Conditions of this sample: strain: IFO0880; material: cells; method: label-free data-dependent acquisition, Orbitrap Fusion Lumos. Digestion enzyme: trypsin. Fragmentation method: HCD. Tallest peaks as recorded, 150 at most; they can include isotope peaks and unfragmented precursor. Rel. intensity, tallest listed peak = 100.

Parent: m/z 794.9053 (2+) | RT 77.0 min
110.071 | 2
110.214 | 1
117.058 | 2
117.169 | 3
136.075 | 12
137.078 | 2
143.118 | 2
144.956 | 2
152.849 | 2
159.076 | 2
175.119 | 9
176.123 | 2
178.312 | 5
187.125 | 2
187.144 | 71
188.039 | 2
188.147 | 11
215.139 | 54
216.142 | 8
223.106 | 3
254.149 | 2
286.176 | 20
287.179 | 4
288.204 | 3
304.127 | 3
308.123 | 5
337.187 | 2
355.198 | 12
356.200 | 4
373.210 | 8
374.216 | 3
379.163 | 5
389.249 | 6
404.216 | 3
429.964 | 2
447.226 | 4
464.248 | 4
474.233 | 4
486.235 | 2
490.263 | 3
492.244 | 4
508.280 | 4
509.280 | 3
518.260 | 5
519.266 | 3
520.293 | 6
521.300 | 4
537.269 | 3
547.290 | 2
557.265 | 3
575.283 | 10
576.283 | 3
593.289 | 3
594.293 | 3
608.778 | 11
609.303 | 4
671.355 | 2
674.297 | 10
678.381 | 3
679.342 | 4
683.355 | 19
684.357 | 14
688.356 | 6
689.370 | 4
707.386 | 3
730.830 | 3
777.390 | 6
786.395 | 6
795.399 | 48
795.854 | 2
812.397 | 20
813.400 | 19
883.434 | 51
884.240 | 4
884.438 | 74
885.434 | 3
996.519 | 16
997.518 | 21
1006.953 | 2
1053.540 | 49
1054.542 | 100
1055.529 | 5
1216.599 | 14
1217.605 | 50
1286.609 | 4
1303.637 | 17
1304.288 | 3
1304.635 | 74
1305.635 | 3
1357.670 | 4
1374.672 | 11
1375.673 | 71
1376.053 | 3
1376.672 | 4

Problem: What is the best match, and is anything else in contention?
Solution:
* TLASYGIAEYMTIR, high, 99%

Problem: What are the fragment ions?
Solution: immonium Y at 136.075, immonium Y M+1 at 137.078, int(AS) at 159.076, y1 at 175.119, y1 M+1 at 176.123, a2 at 187.144, a2 M+1 at 188.147, b2 at 215.139, b2 M+1 at 216.142, b3 at 286.176, b3 M+1 at 287.179, y2 at 288.204, int(SYG) at 308.123, b4-H2O at 355.198, b4-H2O M+1 at 356.200, b4 at 373.210, b4 M+1 at 374.216, int(ASYG) at 379.163, y3 at 389.249, b5-H2O at 518.260, b5-H2O M+1 at 519.266, y4 at 520.293, y4 M+1 at 521.300, b6-H2O at 575.283, b6-H2O M+1 at 576.283, b6 at 593.289, y5 at 683.355, y5 M+1 at 684.357, precursor-NH3^2+ at 786.395, y6 at 812.397, y6 M+1 at 813.400, y7 at 883.434, y8 at 996.519, y9 at 1053.540, y10 at 1216.599, y11-NH3 at 1286.609, y11 at 1303.637, y12 at 1374.672

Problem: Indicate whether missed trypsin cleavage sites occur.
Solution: No, none.